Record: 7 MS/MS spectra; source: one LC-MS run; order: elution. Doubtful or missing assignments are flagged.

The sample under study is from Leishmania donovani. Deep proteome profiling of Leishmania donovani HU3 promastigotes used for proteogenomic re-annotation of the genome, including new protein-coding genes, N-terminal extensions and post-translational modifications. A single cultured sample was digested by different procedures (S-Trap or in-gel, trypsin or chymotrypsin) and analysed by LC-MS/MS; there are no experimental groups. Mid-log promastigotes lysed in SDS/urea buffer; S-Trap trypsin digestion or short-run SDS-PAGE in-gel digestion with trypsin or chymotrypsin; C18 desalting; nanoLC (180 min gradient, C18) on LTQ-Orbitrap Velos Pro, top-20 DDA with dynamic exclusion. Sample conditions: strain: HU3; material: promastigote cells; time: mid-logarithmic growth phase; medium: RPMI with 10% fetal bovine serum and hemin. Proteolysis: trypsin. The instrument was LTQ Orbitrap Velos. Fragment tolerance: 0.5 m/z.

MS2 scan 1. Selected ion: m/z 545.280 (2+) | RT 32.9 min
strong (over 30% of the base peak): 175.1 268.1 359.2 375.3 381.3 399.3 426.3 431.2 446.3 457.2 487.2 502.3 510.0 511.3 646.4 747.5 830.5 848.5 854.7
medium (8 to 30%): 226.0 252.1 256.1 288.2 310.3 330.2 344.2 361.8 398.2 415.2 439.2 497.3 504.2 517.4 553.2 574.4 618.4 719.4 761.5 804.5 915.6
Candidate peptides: {"AAVTTAEAAER": 0.90}
Matched intensity: 36%
Marked peaks:
  848.5 y8
  510.0 y10^2
  747.5 y7
  446.3 y4
  175.1 y1
  375.3 y3
  646.4 y6
  426.3 b5-H2O
  497.3 b6-H2O
  288.2 y5^2
  915.6 b10

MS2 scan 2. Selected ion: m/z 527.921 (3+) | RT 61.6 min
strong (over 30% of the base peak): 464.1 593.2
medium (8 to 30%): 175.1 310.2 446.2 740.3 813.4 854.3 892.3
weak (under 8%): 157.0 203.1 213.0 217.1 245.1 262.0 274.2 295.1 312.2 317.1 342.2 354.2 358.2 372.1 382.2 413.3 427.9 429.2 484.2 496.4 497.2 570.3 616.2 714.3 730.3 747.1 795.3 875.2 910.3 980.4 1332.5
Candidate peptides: none found

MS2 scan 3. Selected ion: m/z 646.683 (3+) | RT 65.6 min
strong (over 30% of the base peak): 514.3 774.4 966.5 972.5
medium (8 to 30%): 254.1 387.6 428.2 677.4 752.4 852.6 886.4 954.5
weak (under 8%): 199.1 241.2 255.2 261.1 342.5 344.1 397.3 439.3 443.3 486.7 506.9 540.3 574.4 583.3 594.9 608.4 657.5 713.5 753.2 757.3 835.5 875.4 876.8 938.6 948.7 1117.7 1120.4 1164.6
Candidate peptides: {"RPGKPTDTLPTPYPNQR": 0.99}
Matched intensity: 73%
Marked peaks:
  774.4 y6
  972.5 y8
  966.5 b9
  514.3 y4
  752.4 b7
  677.4 y5
  387.6 y6^2
  954.5 y8-H2O
  254.1 b2
  439.3 b4
  1164.6 b11
  753.2 b7 M+1
  875.4 y7
  757.3 y6-NH3
  835.5 b8-H2O
  486.7 y8^2

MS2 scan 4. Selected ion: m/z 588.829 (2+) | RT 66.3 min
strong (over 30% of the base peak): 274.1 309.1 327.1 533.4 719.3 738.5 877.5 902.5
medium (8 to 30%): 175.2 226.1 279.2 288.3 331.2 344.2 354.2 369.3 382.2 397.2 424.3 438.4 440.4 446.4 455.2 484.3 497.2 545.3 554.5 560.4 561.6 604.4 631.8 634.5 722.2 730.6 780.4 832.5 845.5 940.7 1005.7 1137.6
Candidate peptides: unidentified

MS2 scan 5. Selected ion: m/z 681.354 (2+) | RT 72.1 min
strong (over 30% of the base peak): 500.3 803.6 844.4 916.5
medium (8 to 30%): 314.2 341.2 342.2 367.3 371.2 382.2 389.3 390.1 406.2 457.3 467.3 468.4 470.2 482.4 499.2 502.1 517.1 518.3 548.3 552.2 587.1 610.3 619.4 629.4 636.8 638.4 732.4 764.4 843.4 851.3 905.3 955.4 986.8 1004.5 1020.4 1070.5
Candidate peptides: no peptide assigned

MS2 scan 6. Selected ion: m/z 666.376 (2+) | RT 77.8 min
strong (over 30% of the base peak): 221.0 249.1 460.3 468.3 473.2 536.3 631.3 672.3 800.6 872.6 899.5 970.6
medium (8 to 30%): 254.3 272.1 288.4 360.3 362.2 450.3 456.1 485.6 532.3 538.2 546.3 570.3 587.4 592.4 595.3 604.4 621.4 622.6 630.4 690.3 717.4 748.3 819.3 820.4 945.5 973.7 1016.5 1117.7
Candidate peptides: {"TIGQLAFKPNDK": 0.55, "none of these": 0.45}
Marked peaks:
  473.2 y4
  1117.7 y10
  254.3 b3-H2O
  748.3 y6
  456.1 y4-NH3
  272.1 b3
  819.3 y7

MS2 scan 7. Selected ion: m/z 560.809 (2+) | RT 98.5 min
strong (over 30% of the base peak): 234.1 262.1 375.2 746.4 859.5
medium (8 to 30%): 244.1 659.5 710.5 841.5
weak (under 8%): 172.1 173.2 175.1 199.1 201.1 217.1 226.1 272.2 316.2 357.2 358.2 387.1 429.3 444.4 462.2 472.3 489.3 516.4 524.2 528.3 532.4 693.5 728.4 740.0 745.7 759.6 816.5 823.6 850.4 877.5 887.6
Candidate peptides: {"NFISTNSLPK": 0.90}
Matched intensity: 72%
Marked peaks:
  746.4 y7
  859.5 y8
  375.2 b3
  234.1 a2
  262.1 b2
  244.1 y2 or b2-H2O
  659.5 y6
  841.5 y8-H2O
  877.5 b8
  462.2 b4
  226.1 y2-H2O
  728.4 y7-H2O